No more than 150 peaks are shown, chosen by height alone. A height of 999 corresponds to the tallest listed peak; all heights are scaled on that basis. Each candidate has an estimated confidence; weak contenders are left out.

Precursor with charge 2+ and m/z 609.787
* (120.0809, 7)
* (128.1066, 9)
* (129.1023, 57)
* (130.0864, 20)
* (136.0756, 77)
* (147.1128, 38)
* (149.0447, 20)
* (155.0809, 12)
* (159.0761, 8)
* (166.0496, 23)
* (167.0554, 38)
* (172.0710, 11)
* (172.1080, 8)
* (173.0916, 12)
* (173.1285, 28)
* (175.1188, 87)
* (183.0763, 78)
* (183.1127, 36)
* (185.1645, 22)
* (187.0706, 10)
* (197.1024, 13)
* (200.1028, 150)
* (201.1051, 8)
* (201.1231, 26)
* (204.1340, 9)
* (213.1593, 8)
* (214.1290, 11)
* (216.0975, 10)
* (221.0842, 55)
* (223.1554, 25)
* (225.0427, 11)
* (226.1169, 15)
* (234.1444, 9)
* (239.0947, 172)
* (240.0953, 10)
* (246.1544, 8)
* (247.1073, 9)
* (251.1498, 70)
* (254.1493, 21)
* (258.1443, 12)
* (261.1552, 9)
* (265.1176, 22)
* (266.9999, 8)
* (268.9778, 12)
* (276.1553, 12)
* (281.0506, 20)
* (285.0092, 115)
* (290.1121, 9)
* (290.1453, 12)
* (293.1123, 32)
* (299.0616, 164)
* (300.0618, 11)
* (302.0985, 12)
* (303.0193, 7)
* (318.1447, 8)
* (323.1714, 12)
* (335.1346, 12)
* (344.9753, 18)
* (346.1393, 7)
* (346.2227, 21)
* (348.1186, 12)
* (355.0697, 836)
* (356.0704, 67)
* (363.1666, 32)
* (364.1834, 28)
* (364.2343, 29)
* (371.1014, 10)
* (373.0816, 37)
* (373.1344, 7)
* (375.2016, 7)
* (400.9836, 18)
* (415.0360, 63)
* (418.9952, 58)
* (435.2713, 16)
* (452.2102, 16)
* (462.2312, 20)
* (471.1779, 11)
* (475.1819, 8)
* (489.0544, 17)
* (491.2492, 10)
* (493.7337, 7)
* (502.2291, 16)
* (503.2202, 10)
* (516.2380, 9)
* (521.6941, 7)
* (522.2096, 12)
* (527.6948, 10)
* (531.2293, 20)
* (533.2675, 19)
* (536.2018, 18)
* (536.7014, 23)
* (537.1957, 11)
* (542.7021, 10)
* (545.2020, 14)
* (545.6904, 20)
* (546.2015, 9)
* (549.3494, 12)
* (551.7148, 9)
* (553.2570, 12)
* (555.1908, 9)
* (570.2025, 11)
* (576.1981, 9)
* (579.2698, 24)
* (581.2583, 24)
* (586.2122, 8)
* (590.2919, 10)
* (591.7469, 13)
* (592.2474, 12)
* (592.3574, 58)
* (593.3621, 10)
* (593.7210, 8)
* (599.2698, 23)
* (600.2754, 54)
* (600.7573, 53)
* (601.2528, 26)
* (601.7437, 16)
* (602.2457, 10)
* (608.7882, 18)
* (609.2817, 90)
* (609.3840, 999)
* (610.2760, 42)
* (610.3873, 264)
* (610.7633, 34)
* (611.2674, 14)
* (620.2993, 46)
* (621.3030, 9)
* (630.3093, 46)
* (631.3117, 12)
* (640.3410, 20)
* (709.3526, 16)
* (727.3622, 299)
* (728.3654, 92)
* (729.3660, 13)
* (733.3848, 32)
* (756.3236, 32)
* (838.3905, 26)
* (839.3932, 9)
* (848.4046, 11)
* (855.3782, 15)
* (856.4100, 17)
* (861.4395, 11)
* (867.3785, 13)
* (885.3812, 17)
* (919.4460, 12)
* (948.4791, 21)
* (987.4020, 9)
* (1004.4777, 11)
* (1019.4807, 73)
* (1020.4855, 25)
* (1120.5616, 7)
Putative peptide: AQYEPPQEEK (99%)
PTMs: none
Elemental formula: C53H79N13O20
Theoretical neutral mass: 1217.5564 Da
Explained intensity: 18%
Cleavages seen: 6 of 9
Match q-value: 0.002
From protein: c-Myc-binding protein (MYCBP, Q99417)
Residues: 91-100
Taxon: Homo sapiens
Observed mass: 1217.559 Da
Termini: one end was not made by the enzyme
Assignments: 727.3622: y6 | 200.1028: b2 | 728.3654: y6 M+1 | 183.0763: b2-NH3 | 136.0756: imm. Y | 129.1023: y1-H2O | 630.3093: y5 | 147.1128: y1 | 363.1666: b3 | 364.1834: y6^2 | 838.3905: y7-H2O | 581.2583: int(PPQEE) | 130.0864: y1-NH3 | 856.4100: y7 | 709.3526: y6-H2O | 729.3660: y6 M+2 | 276.1553: y2 | 323.1714: int(PPQ) | 258.1443: y2-H2O | 631.3117: y5 M+1 | 839.3932: y7-H2O M+1 | 201.1051: b2 M+1 | 172.1080: a2 | 475.1819: b4-NH3 | 346.1393: b3-NH3

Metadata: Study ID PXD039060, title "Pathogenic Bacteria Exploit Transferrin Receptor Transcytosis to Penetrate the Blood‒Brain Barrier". The sample was prepared from Homo sapiens. Sample conditions: strain: HBMEC (human brain microvascular endothelial cells). The proteins had been digested by trypsin. The fragmentation method was HCD, and the measurements were made on Q Exactive HF.